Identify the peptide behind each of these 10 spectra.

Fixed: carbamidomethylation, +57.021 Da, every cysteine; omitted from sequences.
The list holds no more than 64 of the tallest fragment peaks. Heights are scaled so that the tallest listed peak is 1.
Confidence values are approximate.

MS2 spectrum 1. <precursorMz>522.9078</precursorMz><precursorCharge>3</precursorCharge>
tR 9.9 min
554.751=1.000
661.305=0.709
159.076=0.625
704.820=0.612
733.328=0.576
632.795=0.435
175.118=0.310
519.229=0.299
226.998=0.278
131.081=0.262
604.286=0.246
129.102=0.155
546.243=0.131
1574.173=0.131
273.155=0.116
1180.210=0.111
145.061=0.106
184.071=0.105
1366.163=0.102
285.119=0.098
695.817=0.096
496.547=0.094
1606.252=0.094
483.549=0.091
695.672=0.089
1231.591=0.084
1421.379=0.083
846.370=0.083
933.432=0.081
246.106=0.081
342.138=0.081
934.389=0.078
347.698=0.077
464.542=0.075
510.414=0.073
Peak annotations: 131.081 a2, 145.061 internal GS, 159.076 b2, 175.118 y1, 246.106 b3, 285.119 b4-18, 342.138 b5-18, 519.229 y9^2, 546.243 y10-17^2, 554.751 y10^2, 604.286 y11^2, 632.795 y12^2, 661.305 y13^2, 695.817 y14-18^2, 704.820 y14^2, 733.328 y15^2, 846.370 y7-17
Candidate sequences:
- TGSGGVASSSESNRDR (0.99)
Theoretical neutral mass: 1565.7030 Da | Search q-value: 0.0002 | Organism: Homo sapiens | Neutral mass: 1565.702 Da

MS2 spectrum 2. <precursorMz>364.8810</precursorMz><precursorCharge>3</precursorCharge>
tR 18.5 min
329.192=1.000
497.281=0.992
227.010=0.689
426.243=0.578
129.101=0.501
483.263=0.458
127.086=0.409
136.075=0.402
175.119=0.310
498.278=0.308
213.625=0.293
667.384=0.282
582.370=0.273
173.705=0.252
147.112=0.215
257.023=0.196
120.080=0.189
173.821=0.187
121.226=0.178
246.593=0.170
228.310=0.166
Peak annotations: 175.119 y1, 213.625 y4^2, 329.192 y3, 426.243 y4, 483.263 y5, 497.281 b5, 667.384 b7
Candidate sequences:
- RPVSGLGPPGR (0.99)
Theoretical neutral mass: 1091.6200 Da | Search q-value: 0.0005 | Organism: Homo sapiens | Neutral mass: 1091.621 Da

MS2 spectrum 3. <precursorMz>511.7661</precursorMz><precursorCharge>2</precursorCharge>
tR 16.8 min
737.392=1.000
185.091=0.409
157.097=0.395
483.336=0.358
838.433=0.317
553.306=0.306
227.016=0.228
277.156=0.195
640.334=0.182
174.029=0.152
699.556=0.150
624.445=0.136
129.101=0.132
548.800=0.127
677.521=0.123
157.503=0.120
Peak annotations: 157.097 a2, 185.091 b2, 277.156 y5^2, 553.306 y5, 640.334 y6, 737.392 y7, 838.433 y8
Candidate sequences:
- SPTPSPSPPR (0.90)
Theoretical neutral mass: 1021.5193 Da | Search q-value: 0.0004 | Organism: Homo sapiens | Neutral mass: 1021.518 Da

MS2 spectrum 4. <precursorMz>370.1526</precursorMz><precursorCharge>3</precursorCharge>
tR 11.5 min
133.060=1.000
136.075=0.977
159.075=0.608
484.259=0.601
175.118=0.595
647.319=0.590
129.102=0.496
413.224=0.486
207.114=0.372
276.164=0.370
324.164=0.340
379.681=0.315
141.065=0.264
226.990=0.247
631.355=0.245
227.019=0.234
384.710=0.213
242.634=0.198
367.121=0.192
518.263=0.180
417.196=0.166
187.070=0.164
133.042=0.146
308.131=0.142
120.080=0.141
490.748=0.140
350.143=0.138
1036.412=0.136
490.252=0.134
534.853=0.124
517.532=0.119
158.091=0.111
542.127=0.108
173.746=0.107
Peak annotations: 133.042 immonium C(cam), 136.075 immonium Y, 158.091 y1-17, 159.075 internal GE-28, 175.118 y1, 187.070 internal GE, 207.114 y3^2, 242.634 y4^2, 276.164 y2, 324.164 y5^2, 379.681 y6-18^2, 413.224 y3, 417.196 y7^2, 484.259 y4, 647.319 y5
Candidate sequences:
- DCGEYAHTR (0.99)
Theoretical neutral mass: 1107.4404 Da | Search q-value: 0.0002 | Organism: Homo sapiens | Neutral mass: 1107.436 Da

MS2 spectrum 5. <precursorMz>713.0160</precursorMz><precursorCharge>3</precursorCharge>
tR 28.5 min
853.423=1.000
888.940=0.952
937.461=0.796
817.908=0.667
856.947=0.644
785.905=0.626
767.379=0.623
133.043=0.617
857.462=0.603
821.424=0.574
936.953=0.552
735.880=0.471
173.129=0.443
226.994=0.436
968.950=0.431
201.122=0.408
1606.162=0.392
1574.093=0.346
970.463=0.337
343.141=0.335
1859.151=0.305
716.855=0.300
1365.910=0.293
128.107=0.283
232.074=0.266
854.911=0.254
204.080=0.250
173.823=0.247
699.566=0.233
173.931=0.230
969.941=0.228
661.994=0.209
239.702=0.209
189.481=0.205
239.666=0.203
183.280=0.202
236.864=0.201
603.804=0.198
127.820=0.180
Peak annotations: 133.043 immonium C(cam), 173.129 a2, 201.122 b2, 343.141 b3-18, 716.855 y13^2, 767.379 y14^2, 785.905 y15-64^2, 817.908 y15^2, 821.424 y16-64^2, 853.423 y16^2, 856.947 y17-64^2, 857.462 y8, 888.940 y17^2, 936.953 y18-64^2, 937.461 y18-64^2+i, 968.950 y18^2
Candidate sequences:
- VTCAATTSAM[Oxidation]NRPVQGGMIR (0.85)
Theoretical neutral mass: 2136.0238 Da | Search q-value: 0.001 | Organism: Homo sapiens | Neutral mass: 2136.026 Da

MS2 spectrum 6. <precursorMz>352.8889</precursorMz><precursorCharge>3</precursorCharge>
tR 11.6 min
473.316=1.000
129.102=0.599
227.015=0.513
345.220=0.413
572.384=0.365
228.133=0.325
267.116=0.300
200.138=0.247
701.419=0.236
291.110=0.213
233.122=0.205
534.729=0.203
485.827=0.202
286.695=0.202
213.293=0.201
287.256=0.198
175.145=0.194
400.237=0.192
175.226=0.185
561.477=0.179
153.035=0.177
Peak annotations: 129.102 y1-18, 200.138 y3-17^2, 286.695 y5^2, 473.316 y4, 572.384 y5, 701.419 y6
Candidate sequences:
- KNLEVGIRK (0.90)
Theoretical neutral mass: 1055.6451 Da | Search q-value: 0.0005 | Organism: Homo sapiens | Neutral mass: 1055.645 Da

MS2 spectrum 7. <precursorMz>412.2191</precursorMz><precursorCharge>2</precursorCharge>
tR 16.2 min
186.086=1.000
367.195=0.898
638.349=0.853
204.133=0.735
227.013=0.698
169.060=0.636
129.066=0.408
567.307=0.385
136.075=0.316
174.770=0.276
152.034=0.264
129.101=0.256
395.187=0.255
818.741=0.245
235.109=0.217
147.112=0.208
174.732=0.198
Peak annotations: 129.101 y1-18, 136.075 immonium Y, 147.112 y1, 169.060 b2-17, 186.086 b2, 204.133 y2, 367.195 y3, 567.307 y5, 638.349 y6
Candidate sequences:
- GQASLYGK (0.99)
Theoretical neutral mass: 822.4236 Da | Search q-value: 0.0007 | Organism: Homo sapiens | Neutral mass: 822.424 Da

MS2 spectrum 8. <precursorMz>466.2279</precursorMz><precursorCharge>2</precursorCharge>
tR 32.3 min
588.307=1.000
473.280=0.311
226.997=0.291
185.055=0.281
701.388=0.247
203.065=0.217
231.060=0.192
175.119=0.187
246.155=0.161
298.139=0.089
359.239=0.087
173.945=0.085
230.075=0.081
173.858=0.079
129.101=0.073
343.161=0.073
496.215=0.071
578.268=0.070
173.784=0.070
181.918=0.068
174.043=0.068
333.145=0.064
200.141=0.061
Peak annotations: 175.119 y1, 203.065 a2, 230.075 internal DN, 231.060 b2, 246.155 y2, 343.161 internal IDN, 359.239 y3, 473.280 y4, 588.307 y5, 701.388 y6
Candidate sequences:
- DDIDNIAR (0.99)
Theoretical neutral mass: 930.4407 Da | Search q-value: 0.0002 | Organism: Homo sapiens | Neutral mass: 930.441 Da

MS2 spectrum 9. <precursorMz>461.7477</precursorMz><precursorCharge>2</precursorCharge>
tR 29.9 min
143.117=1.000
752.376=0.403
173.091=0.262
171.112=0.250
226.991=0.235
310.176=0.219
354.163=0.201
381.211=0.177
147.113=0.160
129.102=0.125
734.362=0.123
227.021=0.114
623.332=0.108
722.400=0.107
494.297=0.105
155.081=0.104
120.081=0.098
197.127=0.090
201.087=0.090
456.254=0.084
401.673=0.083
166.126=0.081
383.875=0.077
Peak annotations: 129.102 y1-18, 143.117 a2, 147.113 y1, 171.112 b2, 310.176 y2, 381.211 y3, 494.297 y4, 623.332 y5, 734.362 y6-18, 752.376 y6
Candidate sequences:
- AVEELAYK (0.99)
Theoretical neutral mass: 921.4807 Da | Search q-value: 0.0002 | Organism: Homo sapiens | Neutral mass: 921.481 Da

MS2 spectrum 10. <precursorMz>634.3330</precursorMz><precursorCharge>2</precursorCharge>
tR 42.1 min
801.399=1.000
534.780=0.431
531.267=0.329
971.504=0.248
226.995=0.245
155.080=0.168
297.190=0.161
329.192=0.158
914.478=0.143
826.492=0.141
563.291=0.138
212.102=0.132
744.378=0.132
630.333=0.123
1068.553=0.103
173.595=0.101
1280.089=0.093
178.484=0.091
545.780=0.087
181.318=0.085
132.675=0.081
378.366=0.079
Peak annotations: 155.080 internal GP, 212.102 internal GPG, 329.192 y3, 531.267 y5, 534.780 y11^2, 563.291 y12^2, 630.333 y6, 744.378 y7, 801.399 y8, 914.478 y9, 971.504 y10, 1068.553 y11
Candidate sequences:
- AAGPGLGNVAMGPR (0.99)
Theoretical neutral mass: 1266.6503 Da | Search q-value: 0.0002 | Organism: Homo sapiens | Neutral mass: 1266.651 Da

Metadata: The biological material was derived from Homo sapiens. Conditions of this sample: treatment: bait: KAT6A-TIF2 fusion. enzyme=trypsin. Data were collected with HCD fragmentation on Orbitrap Exploris 480.